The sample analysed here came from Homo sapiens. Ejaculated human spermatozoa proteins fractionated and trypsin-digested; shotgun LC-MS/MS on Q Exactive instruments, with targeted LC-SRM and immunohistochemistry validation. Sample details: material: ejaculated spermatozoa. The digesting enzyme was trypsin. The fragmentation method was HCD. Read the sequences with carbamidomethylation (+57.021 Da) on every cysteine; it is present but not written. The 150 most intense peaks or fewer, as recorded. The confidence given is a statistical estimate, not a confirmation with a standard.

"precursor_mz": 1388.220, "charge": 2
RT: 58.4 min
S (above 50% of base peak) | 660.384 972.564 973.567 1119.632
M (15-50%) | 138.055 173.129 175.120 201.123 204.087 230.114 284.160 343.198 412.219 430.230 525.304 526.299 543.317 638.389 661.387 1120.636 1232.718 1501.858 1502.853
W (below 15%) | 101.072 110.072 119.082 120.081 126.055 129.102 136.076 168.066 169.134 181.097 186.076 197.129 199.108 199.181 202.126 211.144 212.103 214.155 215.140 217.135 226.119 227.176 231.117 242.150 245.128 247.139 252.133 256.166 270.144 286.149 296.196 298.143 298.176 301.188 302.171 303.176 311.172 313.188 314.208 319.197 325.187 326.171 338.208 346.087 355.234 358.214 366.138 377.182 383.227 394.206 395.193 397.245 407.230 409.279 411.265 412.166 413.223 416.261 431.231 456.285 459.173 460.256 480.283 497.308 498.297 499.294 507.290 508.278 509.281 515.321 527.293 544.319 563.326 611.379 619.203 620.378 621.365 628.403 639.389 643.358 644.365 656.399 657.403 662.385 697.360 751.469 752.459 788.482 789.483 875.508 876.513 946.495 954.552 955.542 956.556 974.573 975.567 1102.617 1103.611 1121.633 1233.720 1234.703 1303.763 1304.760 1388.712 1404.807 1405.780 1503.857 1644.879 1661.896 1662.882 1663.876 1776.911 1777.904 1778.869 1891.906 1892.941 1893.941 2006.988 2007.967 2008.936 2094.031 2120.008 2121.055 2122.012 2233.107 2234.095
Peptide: SLTQLLLDDDCPTAIFPSKPFLQR
Posterior probability: 99%
Theoretical neutral mass: 2774.4313 Da; Explained intensity: 74%; Bond coverage: 20 of 23; Protein: Choline transporter-like protein 5 (SLC44A5, Q8NCS7); Position in protein: 158-181; Organism: Homo sapiens
Ions assigned: [(101.072, "imm(Q)"), (120.081, "imm(F)"), (173.129, "a2"), (175.120, "y1"), (181.097, "internal PT-H2O"), (197.129, "internal LT-H2O"), (199.108, "internal PT"), (199.181, "internal LL-CO"), (201.123, "b2"), (202.126, "b2 isotope"), (212.103, "internal TQ-H2O"), (214.155, "internal QL-CO"), (215.140, "internal LT"), (217.135, "internal FP-CO"), (227.176, "internal LL"), (230.114, "internal TQ"), (231.117, "internal TQ isotope"), (242.150, "internal QL"), (245.128, "internal FP"), (252.133, "internal PTA-H2O"), (270.144, "internal PTA"), (284.160, "b3-H2O"), (286.149, "y2-NH3"), (302.171, "b3"), (313.188, "internal PSK"), (325.187, "internal LTQ-H2O"), (343.198, "internal LTQ"), (346.087, "internal DDD"), (355.234, "internal QLL"), (358.214, "internal IFP"), (383.227, "internal PTAI"), (412.219, "b4-H2O"), (413.223, "b4-H2O isotope"), (416.261, "y3"), (430.230, "b4"), (431.231, "b4 isotope"), (456.285, "internal LTQL"), (459.173, "internal LDDD"), (460.256, "internal FPSK"), (515.321, "a5"), (525.304, "b5-H2O"), (543.317, "b5"), (544.319, "b5 isotope"), (563.326, "y4"), (628.403, "a6"), (638.389, "b6-H2O"), (639.389, "b6-H2O isotope"), (643.358, "y5-NH3"), (644.365, "y5-NH3 isotope"), (656.399, "b6"), (657.403, "b6 isotope"), (660.384, "y5"), (661.387, "y5 isotope"), (662.385, "y5 2nd isotope"), (751.469, "b7-H2O"), (752.459, "b7-NH3"), (788.482, "y6"), (789.483, "y6 isotope"), (875.508, "y7"), (876.513, "y7 isotope"), (954.552, "y8-H2O"), (955.542, "y8-NH3"), (972.564, "y8"), (973.567, "y8 isotope"), (974.573, "y8 2nd isotope"), (1102.617, "y9-NH3"), (1103.611, "y9-NH3 isotope"), (1119.632, "y9"), (1120.636, "y9 isotope"), (1121.633, "y9 2nd isotope"), (1232.718, "y10"), (1233.720, "y10 isotope"), (1303.763, "y11"), (1304.760, "y11 isotope"), (1404.807, "y12"), (1501.858, "y13"), (1502.853, "y13 isotope"), (1503.857, "y13 2nd isotope"), (1644.879, "y14-NH3"), (1661.896, "y14"), (1776.911, "y15"), (1777.904, "y15 isotope"), (2006.988, "y17"), (2233.107, "y19"), (2234.095, "y19 isotope")]